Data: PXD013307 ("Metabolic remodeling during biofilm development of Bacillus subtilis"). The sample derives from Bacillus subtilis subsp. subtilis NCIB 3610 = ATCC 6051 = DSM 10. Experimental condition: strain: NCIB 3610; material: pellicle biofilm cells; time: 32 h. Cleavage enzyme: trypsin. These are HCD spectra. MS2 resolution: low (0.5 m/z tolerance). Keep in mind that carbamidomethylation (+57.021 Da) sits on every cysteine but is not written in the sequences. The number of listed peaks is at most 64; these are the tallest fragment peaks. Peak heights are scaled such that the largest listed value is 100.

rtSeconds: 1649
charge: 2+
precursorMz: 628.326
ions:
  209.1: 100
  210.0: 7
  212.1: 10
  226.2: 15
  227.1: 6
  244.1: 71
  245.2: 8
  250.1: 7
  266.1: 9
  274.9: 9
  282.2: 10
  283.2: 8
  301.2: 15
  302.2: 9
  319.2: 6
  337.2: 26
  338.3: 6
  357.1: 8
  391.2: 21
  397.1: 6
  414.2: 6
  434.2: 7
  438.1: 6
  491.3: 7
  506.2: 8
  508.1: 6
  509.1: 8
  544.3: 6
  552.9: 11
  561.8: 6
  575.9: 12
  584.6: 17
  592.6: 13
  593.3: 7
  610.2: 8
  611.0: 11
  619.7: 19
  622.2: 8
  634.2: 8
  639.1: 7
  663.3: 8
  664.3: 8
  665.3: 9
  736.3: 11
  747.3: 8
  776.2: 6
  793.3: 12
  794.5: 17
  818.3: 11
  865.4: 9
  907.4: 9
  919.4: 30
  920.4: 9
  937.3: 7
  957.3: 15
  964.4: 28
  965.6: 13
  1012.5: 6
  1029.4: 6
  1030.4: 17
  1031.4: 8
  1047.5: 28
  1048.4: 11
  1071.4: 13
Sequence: AHQTALQDFPK
ID confidence: 99%
Competing matches: none found
Molecular formula: C56H86N16O17 | Explained intensity: 51% | Bond coverage: 8 of 10 | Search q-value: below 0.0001 | Protein's organism: Bacillus subtilis | Neutral mass: 1254.637 Da | Order taken from the database: A1-H2, P10-K11
Explained peaks:
244.1: y_2 +PK
391.2: y_3 +F
506.2: y_4 +D
634.2: y_5 +Q
747.3: y_6 +L
818.3: y_7 +A
919.4: y_8 +T
1047.5: y_9 +Q
209.1: b_2 +AH
337.2: b_3 +Q
438.1: b_4 +T
509.1: b_5 +A
622.2: b_6 +L
865.4: b_8 +QD
1012.5: b_9 +F
226.2: y_2-H2O
1029.4: y_9-H2O
1030.4: y_9-NH3
319.2: b_3-H2O
491.3: b_5-H2O
920.4: y_8 isotope
1031.4: y_9-NH3 isotope
1048.4: y_9 isotope